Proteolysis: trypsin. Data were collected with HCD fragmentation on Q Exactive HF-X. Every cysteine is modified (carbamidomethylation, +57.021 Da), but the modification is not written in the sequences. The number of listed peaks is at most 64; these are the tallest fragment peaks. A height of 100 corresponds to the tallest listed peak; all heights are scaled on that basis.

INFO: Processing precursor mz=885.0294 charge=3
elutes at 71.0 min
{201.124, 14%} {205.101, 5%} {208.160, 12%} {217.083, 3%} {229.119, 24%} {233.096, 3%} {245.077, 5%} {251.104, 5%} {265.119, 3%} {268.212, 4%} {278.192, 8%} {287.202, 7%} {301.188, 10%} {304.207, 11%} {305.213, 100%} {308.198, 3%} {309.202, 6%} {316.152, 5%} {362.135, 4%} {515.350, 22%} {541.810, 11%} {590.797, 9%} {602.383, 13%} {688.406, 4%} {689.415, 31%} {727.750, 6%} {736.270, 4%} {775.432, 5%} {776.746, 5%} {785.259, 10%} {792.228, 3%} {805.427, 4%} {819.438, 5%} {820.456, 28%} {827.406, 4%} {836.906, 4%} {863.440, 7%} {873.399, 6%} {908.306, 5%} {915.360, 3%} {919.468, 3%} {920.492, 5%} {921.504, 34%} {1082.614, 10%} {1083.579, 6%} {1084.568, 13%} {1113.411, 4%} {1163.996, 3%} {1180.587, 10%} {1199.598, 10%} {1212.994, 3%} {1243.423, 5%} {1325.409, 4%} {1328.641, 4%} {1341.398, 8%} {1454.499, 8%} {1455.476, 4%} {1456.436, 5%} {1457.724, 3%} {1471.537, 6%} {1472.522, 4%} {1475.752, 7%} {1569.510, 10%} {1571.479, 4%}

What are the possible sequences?
LDSSEMDHS[+79.9663]ENEDYTMSSPLPGK[+4.0251] - fairly high; or LDSS[+79.9663]EMDHSENEDYTMSSPLPGK[+4.0251] - very low

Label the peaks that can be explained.
y3 at 305.213 | y9 at 921.504 | y7 at 689.415 | y8 at 820.456 | b2 at 229.119 | y5 at 515.350 | a2 at 201.124 | y10 at 1084.568 | y6 at 602.383 | y2 at 208.160 | y11 at 1199.598 | b13++ at 785.259 | b13 at 1569.510 | y3-H2O at 287.202 | b12++ at 727.750 | b13-H3PO4 at 1471.537 | b13-NH3++ at 776.746 | ED internal at 245.077 | b15-H2O++ at 908.306 | b3 at 316.152 | TM-CO internal at 205.101 | b10-H3PO4 at 1113.411 | b13-H3PO4++ at 736.270 | y12 at 1328.641 | b8 at 915.360 | TM internal at 233.096 | YT internal at 265.119 | SE internal at 217.083 | PLP internal at 308.198 | y21++ at 1212.994 | y21-H3PO4++ at 1163.996

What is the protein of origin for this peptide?
Sister chromatid cohesion protein PDS5 homolog B (PDS5B, Q9NTI5), residues 1174 to 1196.

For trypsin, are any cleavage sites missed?
The peptide contains none.

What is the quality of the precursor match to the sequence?
The calculated m/z equals 885.0255; accordingly, the error equals +4.4 ppm.